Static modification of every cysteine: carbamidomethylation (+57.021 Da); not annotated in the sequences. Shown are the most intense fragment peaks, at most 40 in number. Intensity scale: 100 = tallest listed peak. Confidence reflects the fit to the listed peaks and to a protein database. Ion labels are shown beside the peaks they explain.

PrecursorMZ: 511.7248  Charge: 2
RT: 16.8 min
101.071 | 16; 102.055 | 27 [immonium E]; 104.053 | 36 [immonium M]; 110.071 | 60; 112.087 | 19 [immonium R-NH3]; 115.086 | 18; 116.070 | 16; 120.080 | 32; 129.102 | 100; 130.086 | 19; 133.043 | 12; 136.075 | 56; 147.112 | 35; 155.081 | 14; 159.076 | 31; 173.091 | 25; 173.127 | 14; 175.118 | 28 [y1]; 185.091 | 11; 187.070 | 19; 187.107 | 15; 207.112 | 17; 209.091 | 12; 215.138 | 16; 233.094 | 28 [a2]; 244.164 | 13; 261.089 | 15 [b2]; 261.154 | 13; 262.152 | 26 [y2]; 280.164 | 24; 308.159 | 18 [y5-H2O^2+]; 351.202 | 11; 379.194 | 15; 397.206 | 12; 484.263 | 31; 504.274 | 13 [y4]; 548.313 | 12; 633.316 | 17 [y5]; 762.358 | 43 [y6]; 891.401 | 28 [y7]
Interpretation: MEEELESR
Confidence: secure, 99%
PTMs: none
Precursor error: -3.5 ppm
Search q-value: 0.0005
Peptide ends: one end was not made by the enzyme

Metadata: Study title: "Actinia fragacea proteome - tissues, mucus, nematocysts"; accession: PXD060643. The sample analysed here came from Actinia fragacea. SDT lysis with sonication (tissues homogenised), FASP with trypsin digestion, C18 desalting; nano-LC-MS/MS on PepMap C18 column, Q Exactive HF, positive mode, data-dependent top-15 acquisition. Sample conditions: extract: SDT buffer protein extract, trypsin digest. Protease: trypsin. The spectra come from Q Exactive HF, and fragmentation was by HCD.